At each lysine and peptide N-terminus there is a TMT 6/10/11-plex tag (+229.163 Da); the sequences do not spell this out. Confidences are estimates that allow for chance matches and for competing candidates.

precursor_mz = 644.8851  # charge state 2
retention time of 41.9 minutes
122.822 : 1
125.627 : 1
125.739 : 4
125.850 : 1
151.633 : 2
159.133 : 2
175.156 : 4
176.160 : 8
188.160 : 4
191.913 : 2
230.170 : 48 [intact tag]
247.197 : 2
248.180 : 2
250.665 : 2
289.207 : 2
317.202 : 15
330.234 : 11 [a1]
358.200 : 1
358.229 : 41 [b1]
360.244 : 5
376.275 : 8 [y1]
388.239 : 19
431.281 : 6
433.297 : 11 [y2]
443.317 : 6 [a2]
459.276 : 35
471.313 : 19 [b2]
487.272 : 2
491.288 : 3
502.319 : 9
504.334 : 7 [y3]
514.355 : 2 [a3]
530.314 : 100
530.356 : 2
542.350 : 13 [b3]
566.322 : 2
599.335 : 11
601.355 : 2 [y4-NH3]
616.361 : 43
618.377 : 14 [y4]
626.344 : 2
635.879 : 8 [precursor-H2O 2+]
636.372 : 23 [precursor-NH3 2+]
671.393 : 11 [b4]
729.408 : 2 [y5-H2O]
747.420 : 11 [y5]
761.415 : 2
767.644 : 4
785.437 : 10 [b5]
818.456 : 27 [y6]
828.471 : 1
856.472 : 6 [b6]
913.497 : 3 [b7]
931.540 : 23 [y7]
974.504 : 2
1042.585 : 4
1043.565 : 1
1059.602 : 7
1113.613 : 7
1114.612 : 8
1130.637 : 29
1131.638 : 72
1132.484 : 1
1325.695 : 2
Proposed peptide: QIAENAGK 99%
Share of listed intensity explained: 41%
Backbone bonds with an ion: 7 of 7
Source protein: Chaperonin GroEL (groL, A0AAP8J127)
Protein's organism: Lacticaseibacillus rhamnosus
Measured neutral mass: 1287.756 Da
Order not shown by the fragments: none

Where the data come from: organism=Lacticaseibacillus rhamnosus. Digestion of the proteins employed trypsin. The fragmentation method was HCD.